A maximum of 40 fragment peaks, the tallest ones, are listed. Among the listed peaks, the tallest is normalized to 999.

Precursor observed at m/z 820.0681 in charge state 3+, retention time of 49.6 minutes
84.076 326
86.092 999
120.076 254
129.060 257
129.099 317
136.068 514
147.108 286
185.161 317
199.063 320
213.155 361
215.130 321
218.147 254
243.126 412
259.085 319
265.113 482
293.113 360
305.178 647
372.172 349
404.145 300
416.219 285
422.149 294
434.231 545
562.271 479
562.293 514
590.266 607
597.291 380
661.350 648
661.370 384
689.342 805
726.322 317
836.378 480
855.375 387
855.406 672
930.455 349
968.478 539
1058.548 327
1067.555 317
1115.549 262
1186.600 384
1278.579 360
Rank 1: DRNGFVM(ox)GEGAGALVLEEYESAK
Estimated probability: 75%
Measured neutral mass: 2457.182 Da
Identified fragments:
84.076 326 unknown
86.092 999 unknown
120.076 254 unknown
129.060 257 unknown
129.099 317 unknown
136.068 514 unknown
147.108 286 y1
185.161 317 unknown
199.063 320 unknown
213.155 361 unknown
215.130 321 unknown
218.147 254 y2
243.126 412 unknown
259.085 319 unknown
265.113 482 unknown
293.113 360 unknown
305.178 647 y3
372.172 349 unknown
404.145 300 unknown
416.219 285 y4-18
422.149 294 unknown
434.231 545 y4
562.271 479 a5
562.293 514 unknown
590.266 607 b5
597.291 380 y5
661.350 648 a6
661.370 384 unknown
689.342 805 b6
726.322 317 y6
836.378 480 b7
855.375 387 y7
855.406 672 unknown
930.455 349 unknown
968.478 539 y8
1058.548 327 unknown
1067.555 317 y9
1115.549 262 unknown
1186.600 384 unknown
1278.579 360 b13

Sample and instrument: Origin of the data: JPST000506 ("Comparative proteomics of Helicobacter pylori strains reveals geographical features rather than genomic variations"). Experimental condition: organism: Helicobacter pylori. Enzymatic digestion was performed using trypsin.